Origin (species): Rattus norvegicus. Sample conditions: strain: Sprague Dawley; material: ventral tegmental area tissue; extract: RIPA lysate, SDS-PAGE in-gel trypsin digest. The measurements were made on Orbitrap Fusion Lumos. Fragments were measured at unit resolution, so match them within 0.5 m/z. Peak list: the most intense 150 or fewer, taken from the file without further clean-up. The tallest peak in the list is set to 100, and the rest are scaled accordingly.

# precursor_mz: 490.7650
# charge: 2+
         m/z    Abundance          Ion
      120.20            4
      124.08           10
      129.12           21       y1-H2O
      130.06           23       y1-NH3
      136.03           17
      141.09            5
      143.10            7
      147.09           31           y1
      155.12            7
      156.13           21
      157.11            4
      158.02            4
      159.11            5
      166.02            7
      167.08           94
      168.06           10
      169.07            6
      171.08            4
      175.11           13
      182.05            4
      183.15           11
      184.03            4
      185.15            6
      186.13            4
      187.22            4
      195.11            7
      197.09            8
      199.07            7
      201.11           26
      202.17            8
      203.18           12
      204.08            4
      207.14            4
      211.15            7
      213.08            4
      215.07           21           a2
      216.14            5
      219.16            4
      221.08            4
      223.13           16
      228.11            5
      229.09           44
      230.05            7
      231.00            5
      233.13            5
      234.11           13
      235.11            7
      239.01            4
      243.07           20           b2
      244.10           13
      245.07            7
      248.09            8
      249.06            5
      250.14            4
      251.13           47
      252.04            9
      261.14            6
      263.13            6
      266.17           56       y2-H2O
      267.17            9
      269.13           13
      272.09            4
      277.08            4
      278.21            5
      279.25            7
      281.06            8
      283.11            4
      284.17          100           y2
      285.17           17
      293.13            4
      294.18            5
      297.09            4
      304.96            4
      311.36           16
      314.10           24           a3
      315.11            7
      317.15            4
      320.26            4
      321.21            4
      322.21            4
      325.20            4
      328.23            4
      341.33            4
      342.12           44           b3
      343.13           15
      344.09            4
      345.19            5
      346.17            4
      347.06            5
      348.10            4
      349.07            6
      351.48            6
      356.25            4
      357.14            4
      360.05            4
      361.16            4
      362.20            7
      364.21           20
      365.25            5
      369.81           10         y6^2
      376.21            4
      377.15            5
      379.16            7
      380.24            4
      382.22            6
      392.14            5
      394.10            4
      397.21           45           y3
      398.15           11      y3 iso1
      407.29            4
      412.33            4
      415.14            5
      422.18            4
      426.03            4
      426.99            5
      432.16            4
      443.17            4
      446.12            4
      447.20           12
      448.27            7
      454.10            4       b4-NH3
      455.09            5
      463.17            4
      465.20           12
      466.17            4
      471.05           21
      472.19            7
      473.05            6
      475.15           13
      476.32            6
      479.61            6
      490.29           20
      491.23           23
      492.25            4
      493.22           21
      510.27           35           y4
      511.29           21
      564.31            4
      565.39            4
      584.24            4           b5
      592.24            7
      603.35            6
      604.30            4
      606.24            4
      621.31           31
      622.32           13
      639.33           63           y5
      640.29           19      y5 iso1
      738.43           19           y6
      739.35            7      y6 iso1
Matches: {"[-17.0265]-QMVEILHK": "firm"}
Formula: C44H73N11O12S
Precursor mass error: -0.7 ppm
Intensity explained: 33%
Backbone bonds with an ion: 6 of 7
Protein match: Glutaredoxin-3 (Glrx3, Q9JLZ1)
Protein's organism: Rattus norvegicus
Observed mass: 979.515 Da
Residues whose order the peaks leave open: Q1-M2